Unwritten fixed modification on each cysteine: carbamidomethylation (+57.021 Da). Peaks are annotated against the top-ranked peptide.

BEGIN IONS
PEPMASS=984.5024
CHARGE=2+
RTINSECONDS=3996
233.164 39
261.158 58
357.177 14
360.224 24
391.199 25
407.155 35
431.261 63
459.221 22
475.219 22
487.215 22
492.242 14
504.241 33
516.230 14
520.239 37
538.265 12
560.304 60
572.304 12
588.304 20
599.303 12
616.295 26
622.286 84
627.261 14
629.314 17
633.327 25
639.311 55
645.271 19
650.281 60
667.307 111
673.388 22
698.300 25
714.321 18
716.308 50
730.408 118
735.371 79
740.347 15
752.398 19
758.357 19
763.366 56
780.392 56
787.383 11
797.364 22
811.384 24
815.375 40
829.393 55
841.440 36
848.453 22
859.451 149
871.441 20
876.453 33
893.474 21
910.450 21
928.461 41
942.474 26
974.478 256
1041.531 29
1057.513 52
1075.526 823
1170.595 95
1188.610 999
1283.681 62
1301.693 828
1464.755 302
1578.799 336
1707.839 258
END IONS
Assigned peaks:
360.224  y3 +VNK
431.261  y4 +A
560.304  y5 +E
673.388  y6 +L
730.408  y7 +G
859.451  y8 +E
974.478  y9 +D
1075.526  y10 +T
538.265  y10^2+
1188.610  y11 +L
1301.693  y12 +L
1464.755  y13 +Y
1578.799  y14 +N
261.158  b2 +FL
504.241  b4 +EN
667.307  b5 +Y
780.392  b6 +L
893.474  b7 +L
1707.839  b15
841.440  y8-18
1057.513  y10-18
1170.595  y11-18
1283.681  y12-18
487.215  b4-17
650.281  b5-17
763.366  b6-17
876.453  b7-17
233.164  a2
639.311  a5
752.398  a6
357.177  LEN internal
391.199  NYL internal
407.155  ENY internal
520.239  LENY internal
Assignment: FLENYLLTDEGLEAVNK, high, 99%
Modifications: none
Theoretical neutral mass: 1966.9888 Da
Precursor mass error: +0.7 ppm
Intensity explained: 86%
Backbone bonds with an ion: 14 of 16
Protein's organism: Escherichia coli
Neutral mass: 1966.990 Da
Cleavage: one end was not made by the enzyme

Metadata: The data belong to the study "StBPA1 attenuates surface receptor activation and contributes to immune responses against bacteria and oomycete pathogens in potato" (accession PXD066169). The sample was sourced from Solanum tuberosum. Recorded for this sample: material: recombinant protein (GST-StBPA) in vitro kinase reaction; treatment: MBP-StBAK1 kinase domain. Enzyme: trypsin. Spectra were acquired on Q Exactive.